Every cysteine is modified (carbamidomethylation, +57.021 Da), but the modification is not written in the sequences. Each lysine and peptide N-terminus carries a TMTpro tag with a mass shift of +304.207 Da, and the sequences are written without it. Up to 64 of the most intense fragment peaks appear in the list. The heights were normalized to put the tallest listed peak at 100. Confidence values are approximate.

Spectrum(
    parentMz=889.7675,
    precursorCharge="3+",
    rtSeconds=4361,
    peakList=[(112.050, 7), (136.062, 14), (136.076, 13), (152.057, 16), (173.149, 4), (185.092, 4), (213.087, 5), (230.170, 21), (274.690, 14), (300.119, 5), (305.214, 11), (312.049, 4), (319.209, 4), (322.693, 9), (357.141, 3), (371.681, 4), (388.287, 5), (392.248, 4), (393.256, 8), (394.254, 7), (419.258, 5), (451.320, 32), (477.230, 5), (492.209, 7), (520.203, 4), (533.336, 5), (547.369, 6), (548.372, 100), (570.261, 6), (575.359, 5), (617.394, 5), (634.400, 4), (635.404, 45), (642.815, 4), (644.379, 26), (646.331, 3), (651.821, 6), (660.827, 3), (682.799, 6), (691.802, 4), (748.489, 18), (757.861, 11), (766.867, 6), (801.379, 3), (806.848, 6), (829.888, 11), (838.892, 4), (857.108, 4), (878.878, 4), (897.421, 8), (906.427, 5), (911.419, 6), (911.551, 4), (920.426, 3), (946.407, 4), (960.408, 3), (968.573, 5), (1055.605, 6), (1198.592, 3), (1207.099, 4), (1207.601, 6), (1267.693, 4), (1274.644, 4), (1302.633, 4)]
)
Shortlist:
- NRS[+79.9663]PNGESSSPDSGYLSPK (confidence 0.99)
Molecular formula: C97[13C]14H178N27[15N]4O42P
Error: -1.0 ppm
Cleavages seen: 13 of 18
Protein: Palladin (PALLD, Q8WX93)
Species: Homo sapiens
Order not shown by the fragments: P4-N5, G6-E7, P11-D12
Explained peaks:
* 136.08 = immonium Y
* 185.09 = internal SP
* 213.09 = internal PD
* 274.69 = y(2)^2
* 300.12 = internal SPD
* 305.21 = whole tag
* 322.69 = b(3)-98^2
* 357.14 = internal PDSG
* 371.68 = b(3)^2
* 419.26 = b(1)
* 451.32 = y(1)
* 477.23 = b(5)^2
* 520.20 = internal PDSGY
* 547.37 = a(2)
* 548.37 = y(2)
* 570.26 = b(7)^2
* 575.36 = b(2)
* 617.39 = y(3)-18
* 635.40 = y(3)
* 644.38 = b(3)-98
* 651.82 = b(10)-98^2
* 691.80 = b(10)-18^2
* 748.49 = y(4)
* 757.86 = b(12)-98^2
* 801.38 = b(13)-98^2
* 806.85 = b(12)^2
* 829.89 = b(14)-98^2
* 857.11 = precursor-98^3
* 878.88 = b(14)^2
* 906.43 = y(15)-17^2
* 911.42 = b(15)-98^2
* 911.55 = y(5)
* 960.41 = b(15)^2
* 968.57 = y(6)
* 1055.61 = y(7)
* 1267.69 = y(9)
* 1302.63 = b(10)-98

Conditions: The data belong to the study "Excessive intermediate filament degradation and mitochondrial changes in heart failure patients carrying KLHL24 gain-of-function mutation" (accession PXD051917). Sample from Homo sapiens. Proteolysis was carried out with trypsin. The instrument in this experiment was Orbitrap Exploris 480; ions were fragmented by HCD.